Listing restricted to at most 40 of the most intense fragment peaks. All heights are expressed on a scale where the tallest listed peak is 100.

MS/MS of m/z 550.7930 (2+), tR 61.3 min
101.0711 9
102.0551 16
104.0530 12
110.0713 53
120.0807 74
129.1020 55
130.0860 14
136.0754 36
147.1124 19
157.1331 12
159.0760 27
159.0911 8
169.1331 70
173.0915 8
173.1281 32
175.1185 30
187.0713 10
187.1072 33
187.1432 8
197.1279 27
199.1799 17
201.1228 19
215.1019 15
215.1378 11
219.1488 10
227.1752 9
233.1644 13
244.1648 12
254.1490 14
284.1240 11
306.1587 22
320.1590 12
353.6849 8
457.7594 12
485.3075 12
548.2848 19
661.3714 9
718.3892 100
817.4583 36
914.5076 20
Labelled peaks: y1 = 175.1185, y2 = 306.1587, y4 = 548.2848, y5 = 661.3714, y6 = 718.3892, y7 = 817.4583, y8 = 914.5076, y8(2+) = 457.7594, b2 = 187.0713, b3 = 284.1240, a2 = 159.0760, int. PVG = 254.1490, Imm-E = 102.0551, Imm-M = 104.0530
Top candidate: DAPVGLLEMR (prob. 0.99)
Mods: none
Molecular formula: C47H81N13O15S
Theoretical neutral mass: 1099.5696 Da
Precursor error: +1.7 ppm
Intensity explained: 36%
Cleavages seen: 7 of 9
Source protein: FACT complex subunit Ssrp1 (Ssrp, Q05344)

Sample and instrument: The biological source of the sample is Drosophila melanogaster. Protease: trypsin. How were the spectra acquired? On Q Exactive, using HCD.